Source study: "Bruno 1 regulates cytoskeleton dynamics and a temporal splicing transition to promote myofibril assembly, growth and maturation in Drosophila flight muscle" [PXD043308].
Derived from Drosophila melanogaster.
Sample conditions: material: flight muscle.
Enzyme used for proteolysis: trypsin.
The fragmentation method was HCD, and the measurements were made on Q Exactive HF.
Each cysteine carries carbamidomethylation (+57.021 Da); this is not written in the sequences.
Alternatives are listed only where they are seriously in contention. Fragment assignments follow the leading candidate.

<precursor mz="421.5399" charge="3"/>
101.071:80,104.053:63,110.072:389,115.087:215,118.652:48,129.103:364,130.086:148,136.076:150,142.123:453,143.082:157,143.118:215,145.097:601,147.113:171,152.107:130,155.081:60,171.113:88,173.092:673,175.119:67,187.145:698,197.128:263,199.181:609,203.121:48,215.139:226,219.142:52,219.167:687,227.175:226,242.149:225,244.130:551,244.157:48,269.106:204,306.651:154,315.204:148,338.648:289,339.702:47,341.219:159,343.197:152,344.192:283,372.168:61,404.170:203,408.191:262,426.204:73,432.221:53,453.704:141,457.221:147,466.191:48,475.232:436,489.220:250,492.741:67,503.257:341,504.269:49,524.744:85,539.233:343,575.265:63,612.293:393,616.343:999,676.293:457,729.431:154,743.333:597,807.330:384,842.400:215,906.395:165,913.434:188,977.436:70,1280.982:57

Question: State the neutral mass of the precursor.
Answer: 1261.598 Da [(m/z − 1.00728) × 3].

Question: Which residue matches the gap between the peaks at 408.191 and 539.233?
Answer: The peaks are 131.042 apart, matching methionine (M) with residue mass 131.040.

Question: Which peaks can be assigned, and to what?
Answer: y1 at 147.113, y4 at 408.191, y5 at 539.233, y6 at 676.293, y6^2+ at 338.648, y7 at 807.330, y7^2+ at 404.170, y8 at 906.395, y8^2+ at 453.704, y9 at 977.436, y9^2+ at 489.220, y10^2+ at 524.744, y11^2+ at 575.265, b2 at 215.139, y1-18 at 129.103, y1-17 at 130.086, y4-64 at 344.192, y5-64 at 475.232, y6-64 at 612.293, y6-64^2+ at 306.651, y7-64 at 743.333, y7-64^2+ at 372.168, y8-64 at 842.400, y9-64 at 913.434, y9-64^2+ at 457.221, y10-64^2+ at 492.741, b2-18 at 197.128, a2 at 187.145, internal AAV at 242.149, internal TAA at 244.130, internal TAAV at 343.197, M immonium at 104.053, H immonium at 110.072

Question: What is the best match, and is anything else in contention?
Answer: ITAAVMHMGGM[Oxidation]K
ID confidence: very likely, 95%
Looks chimeric with: LLLAQER [z=2] - y1 at 175.119, b2 at 227.175, y3 at 432.221, y4 at 503.257, y5 at 616.343, y6 at 729.431